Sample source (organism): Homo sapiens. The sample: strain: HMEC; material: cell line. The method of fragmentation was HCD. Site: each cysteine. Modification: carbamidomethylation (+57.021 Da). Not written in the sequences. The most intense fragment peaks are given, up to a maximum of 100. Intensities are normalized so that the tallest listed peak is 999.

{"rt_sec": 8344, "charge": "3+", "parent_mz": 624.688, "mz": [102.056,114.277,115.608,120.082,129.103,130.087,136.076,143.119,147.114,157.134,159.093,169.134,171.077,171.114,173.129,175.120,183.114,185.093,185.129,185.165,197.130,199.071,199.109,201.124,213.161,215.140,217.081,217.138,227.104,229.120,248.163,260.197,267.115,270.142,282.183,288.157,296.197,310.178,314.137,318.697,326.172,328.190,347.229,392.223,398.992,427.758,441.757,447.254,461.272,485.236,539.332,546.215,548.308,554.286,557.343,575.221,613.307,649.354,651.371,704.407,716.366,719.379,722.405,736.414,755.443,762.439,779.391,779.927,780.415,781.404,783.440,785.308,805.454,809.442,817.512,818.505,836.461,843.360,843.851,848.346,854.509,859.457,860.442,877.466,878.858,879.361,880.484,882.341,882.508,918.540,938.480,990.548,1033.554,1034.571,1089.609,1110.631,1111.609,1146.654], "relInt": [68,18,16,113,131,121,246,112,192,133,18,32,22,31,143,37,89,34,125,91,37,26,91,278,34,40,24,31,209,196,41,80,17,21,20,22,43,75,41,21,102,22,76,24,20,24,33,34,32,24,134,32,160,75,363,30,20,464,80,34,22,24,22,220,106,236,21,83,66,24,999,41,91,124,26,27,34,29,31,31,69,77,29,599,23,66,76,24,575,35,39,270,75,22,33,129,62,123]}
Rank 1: RLSLSPEVLDLTSNSLK (almost certain)
Monoisotopic mass: 1871.0364 Da
Share of listed intensity explained: 69%
Bond coverage: 11 of 16
From protein: Laminin subunit alpha-3 (LAMA3, Q16787)
Location: 2903-2919
Measured neutral mass: 1871.042 Da
Order not fixed by the main ion series: R1-S5, P6-E7
Labelled peaks:
  147.11 y1 +K
  260.20 y2 +L
  347.23 y3 +S
  461.27 y4 +N
  548.31 y5 +S
  649.35 y6 +T
  762.44 y7 +L
  877.47 y8 +D
  990.55 y9 +L
  1089.61 y10 +V
  557.34 b5
  783.44 b7 +PE
  392.22 b7(2+)
  882.51 b8 +V
  441.76 b8(2+)
  1110.63 b10 +LD
  129.10 y1-H2O
  130.09 y1-NH3
  859.46 y8-H2O
  860.44 y8-NH3
  539.33 b5-H2O
  318.70 b6-H2O(2+)
  755.44 a7
  854.51 a8
  173.13 int. LS-CO
  183.11 int. LS-H2O
  185.09 int. SP
  185.17 int. VL-CO
  197.13 int. LT-H2O
  199.11 int. PE-CO
  201.12 int. LS
  213.16 int. VL
  215.14 int. LT
  227.10 int. PE
  229.12 int. EV
  288.16 int. SLS
  314.14 int. SPE
  326.17 int. PEV
  328.19 int. VLD
  554.29 int. PEVLD
  102.06 immonium E